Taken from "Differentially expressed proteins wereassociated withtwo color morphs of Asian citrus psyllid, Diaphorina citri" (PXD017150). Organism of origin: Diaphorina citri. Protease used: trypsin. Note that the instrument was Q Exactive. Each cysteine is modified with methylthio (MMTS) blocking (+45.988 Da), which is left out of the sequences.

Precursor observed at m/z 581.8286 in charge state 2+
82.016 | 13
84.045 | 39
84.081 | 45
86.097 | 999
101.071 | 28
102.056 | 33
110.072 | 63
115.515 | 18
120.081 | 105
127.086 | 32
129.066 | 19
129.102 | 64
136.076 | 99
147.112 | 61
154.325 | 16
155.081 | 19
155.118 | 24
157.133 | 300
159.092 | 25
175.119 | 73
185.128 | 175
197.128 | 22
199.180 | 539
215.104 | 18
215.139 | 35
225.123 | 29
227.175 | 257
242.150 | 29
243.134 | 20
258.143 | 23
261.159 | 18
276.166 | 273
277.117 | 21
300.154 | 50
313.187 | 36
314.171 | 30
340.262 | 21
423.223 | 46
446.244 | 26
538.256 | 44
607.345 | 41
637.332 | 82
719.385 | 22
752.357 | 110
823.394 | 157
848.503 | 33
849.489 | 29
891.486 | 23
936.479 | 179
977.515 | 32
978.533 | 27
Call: LIIADVFDTR
ID confidence: 0.99
PTMs: none
Chemical formula: C53H87N13O16
Calculated mass: 1161.6394 Da
Error: +2.8 ppm
Matched intensity: 75%
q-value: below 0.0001
Observed mass: 1161.643 Da
Fragment assignments: 86.097 is Imm-L/I, 199.180 is a2, 157.133 is internal-IA-CO, 276.166 is y2, 227.175 is b2, 936.479 is y8, 185.128 is internal-IA, 823.394 is y7, 752.357 is y6, 120.081 is Imm-F, 637.332 is y5, 175.119 is y1, 300.154 is internal-IAD, 538.256 is y4, 340.262 is b3, 215.104 is internal-DV